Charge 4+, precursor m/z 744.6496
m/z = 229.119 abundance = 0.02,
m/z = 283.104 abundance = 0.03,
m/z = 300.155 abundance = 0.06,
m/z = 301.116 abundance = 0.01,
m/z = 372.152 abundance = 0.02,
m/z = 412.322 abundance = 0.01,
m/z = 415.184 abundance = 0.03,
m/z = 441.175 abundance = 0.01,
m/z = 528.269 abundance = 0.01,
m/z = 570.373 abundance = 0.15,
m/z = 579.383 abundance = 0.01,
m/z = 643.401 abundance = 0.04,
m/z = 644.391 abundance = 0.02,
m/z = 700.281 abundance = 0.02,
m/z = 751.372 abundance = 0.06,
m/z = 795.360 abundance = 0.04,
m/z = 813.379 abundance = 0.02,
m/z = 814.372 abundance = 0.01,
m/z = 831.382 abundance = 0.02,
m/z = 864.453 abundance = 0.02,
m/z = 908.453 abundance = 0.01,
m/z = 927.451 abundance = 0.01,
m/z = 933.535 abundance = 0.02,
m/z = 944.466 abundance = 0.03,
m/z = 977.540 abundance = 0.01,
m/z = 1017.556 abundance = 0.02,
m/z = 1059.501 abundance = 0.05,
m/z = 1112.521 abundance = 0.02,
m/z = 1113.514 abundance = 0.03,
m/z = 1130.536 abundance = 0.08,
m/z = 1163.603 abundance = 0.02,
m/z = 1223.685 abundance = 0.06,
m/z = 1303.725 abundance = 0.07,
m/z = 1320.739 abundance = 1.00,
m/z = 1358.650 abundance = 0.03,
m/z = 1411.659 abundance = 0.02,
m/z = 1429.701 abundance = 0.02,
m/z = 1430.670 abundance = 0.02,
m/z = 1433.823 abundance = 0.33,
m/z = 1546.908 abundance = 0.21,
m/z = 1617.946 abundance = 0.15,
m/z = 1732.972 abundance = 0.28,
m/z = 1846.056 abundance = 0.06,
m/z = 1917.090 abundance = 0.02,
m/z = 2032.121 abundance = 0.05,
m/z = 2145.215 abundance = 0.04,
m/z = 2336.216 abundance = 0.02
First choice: EGNASGTTLLDALDAILPPSRPTDK[Carbamidomethyl]PLR
Chance of being right: 85%
Competing matches: something unlisted (prob. 15%)
Modifications: carbamidomethylation on K25
Elemental formula: C128H215N37O44
Theoretical neutral mass: 2974.5724 Da
Cleavages seen: 14 of 27
Protein's organism: Danio rerio
Observed mass: 2974.569 Da
Order not shown by the fragments: E1-N3, S5-L9, P19-D24, P26-R28
Ions assigned: internal-LD 229.119 | b3-H2O 283.104 | internal-LDA 300.155 | b3 301.116 | b4 372.152 | internal-DALD 415.184 | b5-H2O 441.175 | y4 570.373 | b9-H2O 813.379 | b9 831.382 | b25^3 864.453 | b10-NH3 927.451 | b10 944.466 | b11 1059.501 | b12-H2O 1112.521 | b12-NH3 1113.514 | b12 1130.536 | y10 1223.685 | y11-NH3 1303.725 | y11 1320.739 | b14 1358.650 | b15-H2O 1411.659 | y12 1433.823 | y13 1546.908 | y14 1617.946 | y15 1732.972 | y16 1846.056 | y17 1917.090 | y18 2032.121 | y19 2145.215

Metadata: Taxon: Danio rerio. The sample: material: regenerating mandible tissue. Digestion was done with trypsin. The instrument used was Q Exactive HF. Where isotope peaks gave a fragment's charge, it was converted to its singly charged m/z.